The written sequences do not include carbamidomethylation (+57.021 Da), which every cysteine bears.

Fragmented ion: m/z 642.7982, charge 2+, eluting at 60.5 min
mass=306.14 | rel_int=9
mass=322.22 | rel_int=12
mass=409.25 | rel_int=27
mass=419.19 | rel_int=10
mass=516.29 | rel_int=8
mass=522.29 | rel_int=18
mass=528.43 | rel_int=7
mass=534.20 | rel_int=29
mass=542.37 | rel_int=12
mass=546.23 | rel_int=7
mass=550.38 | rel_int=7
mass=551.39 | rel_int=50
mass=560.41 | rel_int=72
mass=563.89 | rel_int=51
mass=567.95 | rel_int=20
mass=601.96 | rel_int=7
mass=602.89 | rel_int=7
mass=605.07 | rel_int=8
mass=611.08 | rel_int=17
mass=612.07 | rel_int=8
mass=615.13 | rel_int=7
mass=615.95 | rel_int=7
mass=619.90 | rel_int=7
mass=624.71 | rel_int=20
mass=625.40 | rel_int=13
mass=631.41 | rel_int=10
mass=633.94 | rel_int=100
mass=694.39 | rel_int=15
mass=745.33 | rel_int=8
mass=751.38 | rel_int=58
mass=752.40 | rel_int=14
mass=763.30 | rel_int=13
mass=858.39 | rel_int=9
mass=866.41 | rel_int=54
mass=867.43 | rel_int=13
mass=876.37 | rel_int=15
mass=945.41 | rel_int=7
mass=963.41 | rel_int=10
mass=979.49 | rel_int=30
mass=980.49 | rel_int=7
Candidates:
#1 GTM[+15.9949]LDGGDLSRF - high
Bond coverage: 9 of 11; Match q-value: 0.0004; Observed mass: 1283.582 Da; Termini: one end was not made by the enzyme
Fragment ions:
prec-H2O(2+)	633.94
b11(2+)	560.41
y7	751.38
y8	866.41
y10(2+)	563.89
y9	979.49
b5	534.20
y3	409.25
y4	522.29
y6	694.39
b9	876.37
y7 isotope	752.40
y8 isotope	867.43
b8	763.30
y2	322.22
b4	419.19
b10	963.41
b9-H2O	858.39
b3	306.14
b5-H2O	516.29
b8-H2O	745.33
y9 isotope	980.49
b10-H2O	945.41

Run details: Organism of origin: Homo sapiens. Recorded for this sample: method: Orbitrap Fusion Lumos, chymotrypsin digest, CID. The digest was prepared with chymotrypsin. Fragmentation = CID. MS2 resolution: low (0.5 m/z tolerance).